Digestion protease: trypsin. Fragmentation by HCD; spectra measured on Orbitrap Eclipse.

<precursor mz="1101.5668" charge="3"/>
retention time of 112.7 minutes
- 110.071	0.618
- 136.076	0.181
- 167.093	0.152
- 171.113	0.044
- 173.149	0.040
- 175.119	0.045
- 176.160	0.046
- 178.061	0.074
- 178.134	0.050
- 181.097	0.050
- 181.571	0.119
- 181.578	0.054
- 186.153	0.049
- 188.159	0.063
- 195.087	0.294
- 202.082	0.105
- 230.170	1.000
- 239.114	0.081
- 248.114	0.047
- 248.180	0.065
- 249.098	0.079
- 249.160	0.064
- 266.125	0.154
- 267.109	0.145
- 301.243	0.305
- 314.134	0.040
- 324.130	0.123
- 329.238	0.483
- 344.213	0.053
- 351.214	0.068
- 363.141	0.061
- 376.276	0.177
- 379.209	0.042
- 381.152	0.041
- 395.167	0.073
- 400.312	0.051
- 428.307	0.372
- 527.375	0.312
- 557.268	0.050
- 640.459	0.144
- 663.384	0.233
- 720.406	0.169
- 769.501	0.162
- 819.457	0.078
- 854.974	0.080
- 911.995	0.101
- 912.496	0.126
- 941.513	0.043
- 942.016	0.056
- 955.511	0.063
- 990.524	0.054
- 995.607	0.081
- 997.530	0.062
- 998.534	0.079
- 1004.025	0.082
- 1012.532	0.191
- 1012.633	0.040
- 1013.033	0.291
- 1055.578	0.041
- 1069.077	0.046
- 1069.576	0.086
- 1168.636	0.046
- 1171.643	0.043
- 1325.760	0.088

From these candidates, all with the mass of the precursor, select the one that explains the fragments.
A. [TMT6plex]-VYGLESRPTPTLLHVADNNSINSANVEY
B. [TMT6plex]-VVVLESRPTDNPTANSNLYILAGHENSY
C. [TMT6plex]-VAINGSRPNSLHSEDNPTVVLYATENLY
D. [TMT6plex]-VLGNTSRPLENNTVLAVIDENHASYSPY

The answer is B.

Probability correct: 0.99
Annotated peaks:
329.238  b1
428.307  b2
527.375  b3
640.459  b4
769.501  b5
1012.633  b7
1325.760  b10
663.384  b10^2+
720.406  b11^2+
819.457  b13^2+
854.974  b14^2+
911.995  b15^2+
955.511  b16^2+
1012.532  b17^2+
1069.077  b18^2+
995.607  b7-NH3
1004.025  b17-NH3^2+
301.243  a1
400.312  a2
167.093  internal-GH-CO
195.087  internal-GH
202.082  internal-NS
239.114  internal-HE-CO
249.098  internal-HE-H2O
266.125  internal-AGH
267.109  internal-HE
314.134  internal-PTD
324.130  internal-GHE
363.141  internal-HEN-H2O
379.209  internal-LAGH
381.152  internal-HEN
395.167  internal-AGHE
110.071  imm(H)
136.076  imm(Y)
230.170  intact tag
912.496  b15^2+ iso1
1013.033  b17^2+ iso1
1069.576  b18^2+ iso1